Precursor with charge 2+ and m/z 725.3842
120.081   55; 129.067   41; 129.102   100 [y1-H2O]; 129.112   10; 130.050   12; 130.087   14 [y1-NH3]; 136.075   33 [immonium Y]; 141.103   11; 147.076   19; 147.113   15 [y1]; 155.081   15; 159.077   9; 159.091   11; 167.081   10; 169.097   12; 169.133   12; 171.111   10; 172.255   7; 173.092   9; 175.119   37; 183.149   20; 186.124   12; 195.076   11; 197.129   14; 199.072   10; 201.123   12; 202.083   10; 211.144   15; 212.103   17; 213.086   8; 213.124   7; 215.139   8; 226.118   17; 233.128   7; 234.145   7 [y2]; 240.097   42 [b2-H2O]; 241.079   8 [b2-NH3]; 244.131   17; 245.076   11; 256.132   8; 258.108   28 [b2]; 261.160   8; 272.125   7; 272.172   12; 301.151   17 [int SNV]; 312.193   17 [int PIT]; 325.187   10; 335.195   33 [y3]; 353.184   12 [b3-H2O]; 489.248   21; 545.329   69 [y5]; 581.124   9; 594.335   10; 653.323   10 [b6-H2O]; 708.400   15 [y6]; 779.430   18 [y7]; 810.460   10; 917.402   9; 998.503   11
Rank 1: EQLSNVAYPITSK
Probability correct: 99%
Other possibilities: none found
Molecular formula: C64H104N16O22 | Precursor mass error: +1.9 ppm | Backbone bonds with an ion: 7 of 12 | Precursor neutral mass: 1448.754 Da

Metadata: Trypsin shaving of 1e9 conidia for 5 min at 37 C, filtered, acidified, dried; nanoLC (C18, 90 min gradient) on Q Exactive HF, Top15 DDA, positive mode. Protein cleavage by trypsin. MS/MS acquired on Q Exactive HF.